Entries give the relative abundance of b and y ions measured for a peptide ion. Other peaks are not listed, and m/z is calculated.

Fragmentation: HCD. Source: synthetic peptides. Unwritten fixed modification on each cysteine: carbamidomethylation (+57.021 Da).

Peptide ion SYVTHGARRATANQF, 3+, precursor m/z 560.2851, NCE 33
(166.09, 14) "y1+"
(251.10, 27) "b2+"
(350.17, 3) "b3+"
(546.29, 5) "y10++"
(614.82, 11) "y11++"
(636.33, 3) "b12++"
(665.34, 50) "y12++"
(693.36, 35) "b13++"
(714.88, 100) "y13++"
(757.38, 21) "b14++"
(796.41, 7) "y14++"

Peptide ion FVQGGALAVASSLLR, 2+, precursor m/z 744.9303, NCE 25
(175.12, 7) "y1+"
(247.14, 23) "b2+"
(288.20, 5) "y2+"
(375.20, 31) "b3+"
(401.29, 5) "y3+"
(432.22, 12) "b4+"
(488.32, 11) "y4+"
(489.25, 6) "b5+"
(560.28, 21) "b6+"
(575.35, 30) "y5+"
(621.86, 98) "y13++"
(646.39, 71) "y6+"
(671.40, 8) "y14++"
(673.37, 24) "b7+"
(744.40, 51) "b8+"
(745.46, 96) "y7+"
(816.49, 95) "y8+"
(843.47, 15) "b9+"
(914.51, 9) "b10+"
(929.58, 63) "y9+"
(1000.61, 17) "y10+"
(1057.64, 24) "y11+"
(1114.66, 100) "y12+"
(1242.72, 31) "y13+"
(1314.74, 2) "b14+"

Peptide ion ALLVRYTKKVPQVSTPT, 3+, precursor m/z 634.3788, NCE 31
(120.07, 2) "y1+"
(185.13, 5) "b2+"
(217.12, 100) "y2+"
(298.21, 2) "b3+"
(318.17, 5) "y3+"
(537.35, 3) "b9++"
(553.38, 2) "b5+"
(586.88, 10) "b10++"
(699.43, 7) "b12++"
(748.97, 13) "b13++"
(792.49, 8) "b14++"
(817.49, 2) "b7+"
(843.01, 54) "b15++"
(859.00, 2) "y15++"
(945.59, 4) "b8+"
(1073.68, 1) "b9+"
(1172.75, 4) "b10+"

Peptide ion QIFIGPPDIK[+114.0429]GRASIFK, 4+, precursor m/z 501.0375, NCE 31
(147.11, 5) "y1+"
(242.15, 4) "b2+"
(294.18, 5) "y2+"
(389.22, 3) "b3+"
(449.26, 3) "y11+++"
(481.61, 15) "y12+++"
(500.62, 2) "y13+++"
(510.80, 5) "y8++"
(559.32, 12) "b5+"
(567.34, 13) "y9++"
(624.86, 12) "y10++"
(673.38, 100) "y11++"
(721.91, 8) "y12++"
(750.42, 17) "y13++"
(778.46, 2) "y7+"
(806.96, 1) "y14++"
(1020.59, 2) "y8+"

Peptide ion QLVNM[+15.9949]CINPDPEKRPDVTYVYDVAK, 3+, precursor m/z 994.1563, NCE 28
(147.11, 13) "y1+"
(218.15, 19) "y2+"
(242.15, 19) "b2+"
(317.22, 17) "y3+"
(341.22, 10) "b3+"
(432.25, 4) "y4+"
(595.31, 10) "y5+"
(602.30, 4) "b5+"
(694.38, 4) "y6+"
(713.37, 2) "y12++"
(777.42, 13) "y13++"
(890.47, 100) "y15++"
(962.46, 4) "b16++"
(996.51, 44) "y17++"
(1053.53, 29) "y18++"
(1057.56, 4) "y9+"
(1110.07, 12) "y19++"
(1190.09, 10) "y20++"
(1201.53, 4) "b10+"
(1263.60, 2) "y21++"
(1269.64, 8) "y11+"
(1320.63, 12) "y22++"
(1332.63, 8) "b22++"
(1370.16, 6) "y23++"

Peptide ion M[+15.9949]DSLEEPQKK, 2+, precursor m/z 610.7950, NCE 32
(147.11, 23) "y1+"
(263.07, 89) "b2+"
(275.21, 27) "y2+"
(350.10, 40) "b3+"
(379.71, 2) "y6++"
(403.27, 6) "y3+"
(436.25, 4) "y7++"
(463.19, 6) "b4+"
(479.76, 27) "y8++"
(500.32, 100) "y4+"
(537.28, 5) "y9++"
(592.23, 11) "b5+"
(629.36, 36) "y5+"
(721.27, 7) "b6+"
(758.40, 66) "y6+"
(871.49, 44) "y7+"
(946.38, 2) "b8+"
(958.52, 61) "y8+"
(1073.55, 18) "y9+"

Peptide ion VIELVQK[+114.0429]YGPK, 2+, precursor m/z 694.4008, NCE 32
(147.11, 4) "y1+"
(213.16, 69) "b2+"
(244.17, 14) "y2+"
(301.19, 27) "y3+"
(342.20, 71) "b3+"
(417.73, 2) "y6++"
(455.29, 23) "b4+"
(464.25, 36) "y4+"
(467.26, 8) "y7++"
(523.80, 7) "y8++"
(554.35, 6) "b5+"
(588.32, 9) "y9++"
(644.87, 6) "y10++"
(682.41, 1) "b6+"
(706.39, 37) "y5+"
(834.45, 75) "y6+"
(933.52, 87) "y7+"
(1046.60, 59) "y8+"
(1175.64, 100) "y9+"
(1288.73, 4) "y10+"

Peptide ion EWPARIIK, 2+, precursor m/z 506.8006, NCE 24
(147.11, 12) "y1+"
(260.20, 3) "y2+"
(316.13, 19) "b2+"
(349.24, 39) "y6++"
(442.28, 14) "y7++"
(529.38, 1) "y4+"
(600.42, 3) "y5+"
(697.47, 100) "y6+"
(753.40, 2) "b6+"
(866.49, 9) "b7+"

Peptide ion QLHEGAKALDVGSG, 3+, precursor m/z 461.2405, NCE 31
(163.07, 100) "y2+"
(220.09, 12) "y3+"
(242.15, 7) "b2+"
(283.14, 2) "b5++"
(373.71, 2) "y8++"
(379.21, 15) "b3+"
(382.71, 3) "b7++"
(409.22, 8) "y9++"
(418.22, 6) "b8++"
(437.74, 6) "y10++"
(474.77, 16) "b9++"
(508.25, 5) "b4+"
(532.28, 25) "b10++"
(547.27, 3) "y6+"
(581.81, 5) "b11++"
(610.33, 10) "b12++"
(618.31, 10) "y7+"
(636.31, 25) "b6+"
(764.40, 6) "b7+"
(835.44, 5) "b8+"
(948.53, 4) "b9+"

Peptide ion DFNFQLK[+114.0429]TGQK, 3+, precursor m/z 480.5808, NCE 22
(147.11, 7) "y1+"
(263.10, 8) "b2+"
(332.19, 4) "y3+"
(338.19, 8) "y5++"
(377.15, 3) "b3+"
(394.73, 6) "y6++"
(433.24, 13) "y4+"
(458.76, 3) "y7++"
(504.25, 2) "b7++"
(524.21, 2) "b4+"
(532.30, 16) "y8++"
(589.32, 100) "y9++"
(647.31, 1) "b10++"
(652.27, 2) "b5+"
(662.85, 2) "y10++"
(675.38, 4) "y5+"
(765.36, 2) "b6+"
(788.46, 3) "y6+"
(916.52, 2) "y7+"

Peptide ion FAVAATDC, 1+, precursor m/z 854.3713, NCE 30
(179.05, 57) "y1+"
(219.11, 86) "b2+"
(294.08, 87) "y2+"
(318.18, 100) "b3+"
(389.22, 48) "b4+"
(395.12, 47) "y3+"
(460.26, 23) "b5+"
(466.16, 25) "y4+"
(537.20, 33) "y5+"

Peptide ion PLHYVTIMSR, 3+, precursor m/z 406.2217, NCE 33
(174.61, 2) "b3++"
(175.12, 38) "y1+"
(197.10, 2) "y3++"
(256.14, 6) "b4++"
(262.15, 33) "y2+"
(305.67, 2) "b5++"
(348.20, 63) "b3+"
(393.19, 100) "y3+"
(503.76, 2) "y8++"
(506.28, 50) "y4+"
(511.27, 36) "b4+"
(607.32, 77) "y5+"
(610.33, 9) "b5+"
(706.39, 10) "y6+"
(711.38, 2) "b6+"
(869.45, 6) "y7+"

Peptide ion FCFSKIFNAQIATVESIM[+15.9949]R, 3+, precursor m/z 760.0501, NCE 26
(175.12, 5) "y1+"
(308.11, 32) "b2+"
(322.15, 5) "y2+"
(375.69, 1) "y6++"
(426.22, 4) "y7++"
(435.24, 5) "y3+"
(455.17, 5) "b3+"
(461.74, 3) "y8++"
(518.28, 4) "y9++"
(522.27, 23) "y4+"
(522.75, 3) "b8++"
(542.21, 1) "b4+"
(558.27, 10) "b9++"
(622.30, 72) "b10++"
(651.31, 66) "y5+"
(678.84, 26) "b11++"
(714.36, 8) "b12++"
(750.38, 38) "y6+"
(764.88, 7) "b13++"
(783.39, 10) "b6+"
(851.43, 78) "y7+"
(912.49, 6) "y16++"
(922.47, 100) "y8+"
(930.45, 8) "b7+"
(986.02, 21) "y17++"
(1035.55, 30) "y9+"
(1044.50, 7) "b8+"
(1115.53, 14) "b9+"
(1163.61, 7) "y10+"
(1243.59, 21) "b10+"
(1356.68, 5) "b11+"
(1427.71, 4) "b12+"

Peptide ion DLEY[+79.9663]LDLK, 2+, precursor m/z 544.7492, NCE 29
(147.11, 20) "y1+"
(229.12, 29) "b2+"
(260.20, 27) "y2+"
(375.22, 4) "y3+"
(487.24, 5) "y7++"
(488.31, 7) "y4+"
(601.19, 14) "b4+"
(714.27, 4) "b5+"
(731.34, 47) "y5+"
(860.38, 100) "y6+"